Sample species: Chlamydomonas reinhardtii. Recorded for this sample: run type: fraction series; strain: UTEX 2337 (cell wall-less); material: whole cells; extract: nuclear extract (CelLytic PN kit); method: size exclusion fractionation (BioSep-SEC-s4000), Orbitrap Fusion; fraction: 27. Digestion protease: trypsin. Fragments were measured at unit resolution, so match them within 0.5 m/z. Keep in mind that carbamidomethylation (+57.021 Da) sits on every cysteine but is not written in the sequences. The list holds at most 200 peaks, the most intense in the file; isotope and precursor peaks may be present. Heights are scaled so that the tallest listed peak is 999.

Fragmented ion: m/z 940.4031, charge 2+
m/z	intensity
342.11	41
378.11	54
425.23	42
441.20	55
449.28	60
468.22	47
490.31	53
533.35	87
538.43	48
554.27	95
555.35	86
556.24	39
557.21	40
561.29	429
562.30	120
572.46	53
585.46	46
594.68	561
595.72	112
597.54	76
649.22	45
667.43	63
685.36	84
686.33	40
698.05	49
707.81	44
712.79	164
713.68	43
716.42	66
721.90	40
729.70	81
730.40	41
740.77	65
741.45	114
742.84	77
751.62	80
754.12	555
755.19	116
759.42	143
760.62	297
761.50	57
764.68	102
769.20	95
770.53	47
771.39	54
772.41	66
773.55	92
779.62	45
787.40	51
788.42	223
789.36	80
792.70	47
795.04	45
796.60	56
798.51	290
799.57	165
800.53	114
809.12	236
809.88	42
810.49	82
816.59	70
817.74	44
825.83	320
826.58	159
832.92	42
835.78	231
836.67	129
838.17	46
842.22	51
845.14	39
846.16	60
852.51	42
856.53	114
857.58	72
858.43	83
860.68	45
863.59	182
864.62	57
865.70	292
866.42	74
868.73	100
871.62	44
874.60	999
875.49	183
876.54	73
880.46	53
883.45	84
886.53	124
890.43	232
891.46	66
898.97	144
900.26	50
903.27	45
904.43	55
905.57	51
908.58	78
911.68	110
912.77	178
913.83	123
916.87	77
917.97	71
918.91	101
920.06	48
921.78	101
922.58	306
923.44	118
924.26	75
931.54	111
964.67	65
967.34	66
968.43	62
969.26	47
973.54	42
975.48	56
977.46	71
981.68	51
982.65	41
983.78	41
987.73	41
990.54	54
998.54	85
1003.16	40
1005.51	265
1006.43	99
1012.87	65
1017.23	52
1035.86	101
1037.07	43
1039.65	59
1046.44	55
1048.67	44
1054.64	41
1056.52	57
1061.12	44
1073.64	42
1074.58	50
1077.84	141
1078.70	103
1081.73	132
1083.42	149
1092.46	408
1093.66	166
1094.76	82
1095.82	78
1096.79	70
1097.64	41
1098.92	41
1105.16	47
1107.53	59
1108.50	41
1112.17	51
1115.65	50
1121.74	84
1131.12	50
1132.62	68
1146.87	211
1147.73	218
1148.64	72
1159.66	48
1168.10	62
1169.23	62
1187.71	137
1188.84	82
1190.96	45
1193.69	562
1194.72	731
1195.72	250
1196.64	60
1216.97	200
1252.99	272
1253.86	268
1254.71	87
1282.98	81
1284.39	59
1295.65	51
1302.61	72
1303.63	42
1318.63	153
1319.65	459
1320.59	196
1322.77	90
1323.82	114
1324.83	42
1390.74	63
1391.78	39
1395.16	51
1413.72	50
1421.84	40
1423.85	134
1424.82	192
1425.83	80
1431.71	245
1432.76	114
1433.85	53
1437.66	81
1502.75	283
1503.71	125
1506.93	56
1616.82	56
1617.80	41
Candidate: RDMSAPTMDSPELANMN (0.99)
Mods: none | Calculated monoisotopic mass: 1878.7910 Da | Precursor error: +0.3 ppm | Explained intensity: 27% | Backbone bonds with an ion: 11 of 16 | Taxon: Chlamydomonas reinhardtii | Measured neutral mass: 1878.792 Da
Assignments:
378.11	y3+
449.28	y4+
490.31	b4+
533.35	a5+
561.29	b5+
562.30	y5+
741.45	b7-H2O+
759.42	b7+
771.39	y7-NH3+
788.42	y7+
789.36	y7+ 13C
858.43	y8-NH3+
874.60	b16++
875.49	y8+
876.54	y8+ 13C
890.43	b8+
891.46	b8+ 13C
931.54	p-H2O++
990.54	y9+
1005.51	b9+
1006.43	b9+ 13C
1074.58	b10-H2O+
1092.46	b10+
1093.66	b10+ 13C
1302.61	y12-NH3+
1303.63	y12-NH3+ 13C
1318.63	b12+
1319.65	y12+
1320.59	y12+ 13C
1390.74	y13+
1391.78	y13+ 13C
1413.72	b13-H2O+
1431.71	b13+
1432.76	b13+ 13C
1502.75	b14+
1503.71	b14+ 13C
1616.82	b15+
1617.80	b15+ 13C